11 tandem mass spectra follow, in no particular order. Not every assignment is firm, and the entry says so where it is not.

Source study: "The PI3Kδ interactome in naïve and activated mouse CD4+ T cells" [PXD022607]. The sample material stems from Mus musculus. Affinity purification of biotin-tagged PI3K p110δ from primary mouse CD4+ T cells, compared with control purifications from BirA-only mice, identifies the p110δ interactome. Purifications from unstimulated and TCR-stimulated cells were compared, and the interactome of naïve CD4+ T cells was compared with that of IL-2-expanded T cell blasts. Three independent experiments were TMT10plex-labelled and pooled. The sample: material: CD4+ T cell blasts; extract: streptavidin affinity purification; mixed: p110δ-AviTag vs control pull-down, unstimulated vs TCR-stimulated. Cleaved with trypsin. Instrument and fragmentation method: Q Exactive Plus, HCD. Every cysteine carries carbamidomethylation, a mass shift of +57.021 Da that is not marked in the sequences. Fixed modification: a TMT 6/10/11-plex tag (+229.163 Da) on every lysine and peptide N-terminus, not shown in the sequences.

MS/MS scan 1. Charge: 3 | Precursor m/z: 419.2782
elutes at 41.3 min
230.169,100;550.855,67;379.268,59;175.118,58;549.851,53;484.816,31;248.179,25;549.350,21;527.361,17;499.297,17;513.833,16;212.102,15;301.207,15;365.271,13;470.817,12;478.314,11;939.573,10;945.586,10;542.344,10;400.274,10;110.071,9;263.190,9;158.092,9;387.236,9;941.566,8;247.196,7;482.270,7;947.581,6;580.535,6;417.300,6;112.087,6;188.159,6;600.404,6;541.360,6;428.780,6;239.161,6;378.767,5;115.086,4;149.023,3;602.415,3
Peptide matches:
* AVKPNLR [probable]
Calculated mass: 1254.8178 Da; Cleavages seen: 5 of 6; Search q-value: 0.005; Order not shown by the fragments: P4-N5
Fragment matches: 175.118 y1; 499.297 y4; 428.780 y5²⁺; 478.314 y6²⁺; 301.207 b1; 400.274 b2; 379.268 b3²⁺; 484.816 b5²⁺; 541.360 b6²⁺; 158.092 y1-NH3; 482.270 y4-NH3; 112.087 R-NH3 immonium; 230.169 whole tag

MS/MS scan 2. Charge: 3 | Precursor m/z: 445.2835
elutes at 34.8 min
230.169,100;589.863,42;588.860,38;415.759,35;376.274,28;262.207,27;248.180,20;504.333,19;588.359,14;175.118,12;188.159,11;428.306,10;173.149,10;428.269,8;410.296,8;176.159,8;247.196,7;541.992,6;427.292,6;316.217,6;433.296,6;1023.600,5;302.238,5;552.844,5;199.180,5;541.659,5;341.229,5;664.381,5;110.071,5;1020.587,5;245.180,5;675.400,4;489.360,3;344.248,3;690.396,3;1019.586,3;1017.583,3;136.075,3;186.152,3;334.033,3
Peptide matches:
* GKADAGK [likely]
Fragment matches: 376.274 y1; 433.296 y2; 504.333 y3; 690.396 y5; 415.759 b4²⁺; 230.169 whole tag

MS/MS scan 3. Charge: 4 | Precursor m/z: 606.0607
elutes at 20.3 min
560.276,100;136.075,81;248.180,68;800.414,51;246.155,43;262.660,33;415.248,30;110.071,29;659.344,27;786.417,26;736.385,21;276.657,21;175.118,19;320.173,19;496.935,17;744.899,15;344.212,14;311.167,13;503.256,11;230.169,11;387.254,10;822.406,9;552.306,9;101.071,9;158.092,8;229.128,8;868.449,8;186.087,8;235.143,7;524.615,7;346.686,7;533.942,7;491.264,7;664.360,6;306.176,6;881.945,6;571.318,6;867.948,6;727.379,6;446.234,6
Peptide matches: unassigned

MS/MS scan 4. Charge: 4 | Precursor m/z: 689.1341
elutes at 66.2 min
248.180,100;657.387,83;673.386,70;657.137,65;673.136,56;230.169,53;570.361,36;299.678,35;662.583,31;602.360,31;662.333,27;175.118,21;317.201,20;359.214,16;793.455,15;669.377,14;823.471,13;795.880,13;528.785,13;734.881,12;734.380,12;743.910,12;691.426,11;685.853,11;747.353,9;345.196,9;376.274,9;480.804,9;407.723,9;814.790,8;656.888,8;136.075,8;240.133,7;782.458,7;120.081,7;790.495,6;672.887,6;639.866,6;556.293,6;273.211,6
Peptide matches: no confident match

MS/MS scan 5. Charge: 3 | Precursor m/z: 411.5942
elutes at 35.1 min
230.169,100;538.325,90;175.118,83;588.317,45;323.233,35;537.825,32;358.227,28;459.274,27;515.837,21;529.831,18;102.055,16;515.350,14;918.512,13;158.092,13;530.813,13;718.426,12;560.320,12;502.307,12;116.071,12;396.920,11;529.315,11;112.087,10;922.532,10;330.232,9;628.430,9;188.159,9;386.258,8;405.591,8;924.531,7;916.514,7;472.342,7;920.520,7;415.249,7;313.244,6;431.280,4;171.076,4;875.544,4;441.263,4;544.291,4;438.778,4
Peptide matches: not identified

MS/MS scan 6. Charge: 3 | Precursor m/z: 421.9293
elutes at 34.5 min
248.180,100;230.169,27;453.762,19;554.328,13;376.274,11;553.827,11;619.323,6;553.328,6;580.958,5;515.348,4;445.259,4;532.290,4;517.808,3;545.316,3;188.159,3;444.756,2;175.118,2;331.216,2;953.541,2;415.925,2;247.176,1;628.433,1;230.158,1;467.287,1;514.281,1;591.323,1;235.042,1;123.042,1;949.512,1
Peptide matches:
* TNSSLRK [probable]
Calculated mass: 1262.7712 Da; Cleavages seen: 5 of 6; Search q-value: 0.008; Order not shown by the fragments: L5-R6
Fragment matches: 376.274 y1; 467.287 y6²⁺; 331.216 b1; 445.259 b2; 532.290 b3; 619.323 b4; 444.756 b6²⁺; 515.348 y2-NH3; 628.433 y3-NH3; 514.281 b3-H2O; 591.323 a4; 415.925 prec-H2O³⁺; 230.169 whole tag

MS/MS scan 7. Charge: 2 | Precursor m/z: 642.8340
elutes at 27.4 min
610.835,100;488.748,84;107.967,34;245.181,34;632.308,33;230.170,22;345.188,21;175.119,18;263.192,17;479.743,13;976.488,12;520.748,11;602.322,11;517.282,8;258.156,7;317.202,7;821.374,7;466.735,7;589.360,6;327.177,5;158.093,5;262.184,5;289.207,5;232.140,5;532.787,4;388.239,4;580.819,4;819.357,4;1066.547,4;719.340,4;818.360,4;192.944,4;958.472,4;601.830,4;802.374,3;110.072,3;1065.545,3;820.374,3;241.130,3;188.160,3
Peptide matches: none found

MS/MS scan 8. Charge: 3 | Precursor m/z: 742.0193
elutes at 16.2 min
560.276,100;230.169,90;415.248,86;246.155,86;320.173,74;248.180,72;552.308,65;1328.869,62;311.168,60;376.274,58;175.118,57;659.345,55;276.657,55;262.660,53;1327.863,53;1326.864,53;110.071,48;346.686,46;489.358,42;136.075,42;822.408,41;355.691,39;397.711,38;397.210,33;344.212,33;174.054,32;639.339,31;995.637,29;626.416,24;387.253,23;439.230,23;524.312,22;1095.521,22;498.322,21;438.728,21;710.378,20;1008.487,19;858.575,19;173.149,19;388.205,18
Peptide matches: no reliable match

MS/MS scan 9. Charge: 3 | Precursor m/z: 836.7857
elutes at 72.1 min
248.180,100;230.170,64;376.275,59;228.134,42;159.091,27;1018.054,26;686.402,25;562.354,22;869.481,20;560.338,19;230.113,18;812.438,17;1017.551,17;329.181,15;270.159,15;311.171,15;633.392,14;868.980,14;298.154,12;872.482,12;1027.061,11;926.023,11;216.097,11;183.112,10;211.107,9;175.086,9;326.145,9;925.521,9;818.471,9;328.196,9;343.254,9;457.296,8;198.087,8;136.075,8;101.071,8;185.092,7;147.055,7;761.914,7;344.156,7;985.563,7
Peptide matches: unknown

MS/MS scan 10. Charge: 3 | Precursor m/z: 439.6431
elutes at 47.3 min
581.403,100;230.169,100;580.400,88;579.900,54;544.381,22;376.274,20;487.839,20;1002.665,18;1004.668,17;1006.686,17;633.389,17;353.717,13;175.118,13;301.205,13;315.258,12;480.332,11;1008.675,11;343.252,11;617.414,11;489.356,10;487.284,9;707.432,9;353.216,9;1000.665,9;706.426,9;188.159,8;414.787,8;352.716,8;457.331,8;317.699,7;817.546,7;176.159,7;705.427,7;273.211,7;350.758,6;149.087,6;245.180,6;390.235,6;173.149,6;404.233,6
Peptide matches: no reliable match

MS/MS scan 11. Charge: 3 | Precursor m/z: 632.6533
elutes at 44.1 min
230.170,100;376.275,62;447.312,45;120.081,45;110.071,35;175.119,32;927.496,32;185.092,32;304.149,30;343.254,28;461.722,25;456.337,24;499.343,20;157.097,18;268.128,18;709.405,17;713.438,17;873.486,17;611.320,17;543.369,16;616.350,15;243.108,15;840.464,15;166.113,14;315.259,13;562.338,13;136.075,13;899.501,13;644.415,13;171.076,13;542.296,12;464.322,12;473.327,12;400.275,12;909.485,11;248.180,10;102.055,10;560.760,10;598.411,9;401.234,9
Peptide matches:
* GLVVDM(+15.99)NGFEEERR [probable]
Calculated mass: 1894.9410 Da; Cleavages seen: 7 of 13; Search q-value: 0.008; Order not shown by the fragments: G1-L2, M6-N7, G8-E12
Fragment matches: 175.119 y1; 166.113 y2²⁺; 461.722 y7²⁺; 400.275 b2; 499.343 b3; 598.411 b4; 713.438 b5; 611.320 prec-CH4SO³⁺; 102.055 E immonium; 120.081 F immonium; 230.170 whole tag